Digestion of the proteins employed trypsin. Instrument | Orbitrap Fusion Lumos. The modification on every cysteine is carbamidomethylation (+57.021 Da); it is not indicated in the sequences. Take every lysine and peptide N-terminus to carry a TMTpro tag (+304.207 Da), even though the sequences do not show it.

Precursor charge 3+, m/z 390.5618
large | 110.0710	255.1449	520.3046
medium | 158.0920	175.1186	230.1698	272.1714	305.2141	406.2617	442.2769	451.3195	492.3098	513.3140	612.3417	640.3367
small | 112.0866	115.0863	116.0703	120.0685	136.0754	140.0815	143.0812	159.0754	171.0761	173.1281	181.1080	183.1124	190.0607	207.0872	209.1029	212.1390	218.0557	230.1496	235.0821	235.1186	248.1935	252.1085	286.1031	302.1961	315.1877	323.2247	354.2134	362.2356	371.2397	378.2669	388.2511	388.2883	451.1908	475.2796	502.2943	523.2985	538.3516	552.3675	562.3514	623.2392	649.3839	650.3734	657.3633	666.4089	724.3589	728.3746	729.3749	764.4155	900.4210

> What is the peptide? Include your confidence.
TNHAAVPR [0.99]

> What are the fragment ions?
{"immonium H": 110.0710, "y2-NH3": 255.1449, "b2": 520.3046, "y5": 513.3140, "y4": 442.2769, "y1": 175.1186, "y2": 272.1714, "b1": 406.2617, "intact tag": 305.2141, "b3-NH3": 640.3367, "a2": 492.3098, "y1-NH3": 158.0920, "b3": 657.3633, "internal-AA-CO": 115.0863, "b2-H2O": 502.2943, "y3": 371.2397, "internal-AA": 143.0812, "a1": 378.2669, "y6": 650.3734, "internal-HA": 209.1029, "immonium R-NH3": 112.0866, "internal-NH": 252.1085, "y3-NH3": 354.2134, "internal-HA-CO": 181.1080, "y7": 764.4155}